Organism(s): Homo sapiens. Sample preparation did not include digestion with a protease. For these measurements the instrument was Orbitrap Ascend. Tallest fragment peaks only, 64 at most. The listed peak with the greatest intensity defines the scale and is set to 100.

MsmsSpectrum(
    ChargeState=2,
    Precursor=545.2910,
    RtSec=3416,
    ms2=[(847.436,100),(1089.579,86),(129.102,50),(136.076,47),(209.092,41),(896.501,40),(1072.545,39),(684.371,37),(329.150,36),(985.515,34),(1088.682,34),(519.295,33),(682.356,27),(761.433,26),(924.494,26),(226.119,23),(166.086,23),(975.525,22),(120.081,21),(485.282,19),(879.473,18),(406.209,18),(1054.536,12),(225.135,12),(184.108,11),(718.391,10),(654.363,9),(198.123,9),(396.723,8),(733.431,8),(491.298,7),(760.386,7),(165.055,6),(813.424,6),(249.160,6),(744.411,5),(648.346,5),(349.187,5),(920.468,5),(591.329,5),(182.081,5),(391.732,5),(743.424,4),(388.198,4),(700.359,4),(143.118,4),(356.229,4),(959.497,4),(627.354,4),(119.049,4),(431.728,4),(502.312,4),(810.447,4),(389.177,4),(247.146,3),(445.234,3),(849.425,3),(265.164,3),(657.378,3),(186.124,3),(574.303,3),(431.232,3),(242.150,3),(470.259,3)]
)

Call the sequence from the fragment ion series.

A neutral mass of 1088.567 Da follows from the precursor at m/z 545.2910 with charge 2+.

y series (read from the C-terminus; start 19.018, water plus a proton):
y1 166.086: +147.068 = F
y2 329.150: +163.064 = Y
y? 627.354: +298.204 = a stretch of undetermined residues
y? 684.371: +57.017 = G
y? 847.436: +163.065 = Y
y? 975.525: +128.089 = K
From the last y ion to the whole peptide (MH+): 114.05 = N

b ions in order from the N-terminus, measured from a proton (1.007):
b? 406.209: +405.202 = a stretch of undetermined residues
b? 591.329: +185.120 = a mass that would fit G + K
b? 648.346: +57.017 = G
b? 761.433: +113.087 = L/I
b? 924.494: +163.061 = Y
(MH+ - H2O) less the final b ion: 147.07 = F

Between the cleavages of b 591.329 and y 627.354, by the precursor mass: 128.10 = K

Match: NKYGKGIYF, calculated mass 1088.565 Da. The masses do not tell L from I, so that choice is not read from the ladders.

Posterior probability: 99%
Ions assigned: 166.086 y1, 329.150 y2, 627.354 y5, 684.371 y6, 847.436 y7, 975.525 y8, 406.209 b3, 591.329 b5, 648.346 b6, 761.433 b7, 924.494 b8, 225.135 b2-H2O, 226.119 b2-NH3, 388.198 b3-H2O, 389.177 b3-NH3, 574.303 b5-NH3, 743.424 b7-H2O, 744.411 b7-NH3, 896.501 a8, 1089.579 prec, 186.124 int GK, 349.187 int KYG, 356.229 int GKGI, 120.081 F immonium, 136.076 Y immonium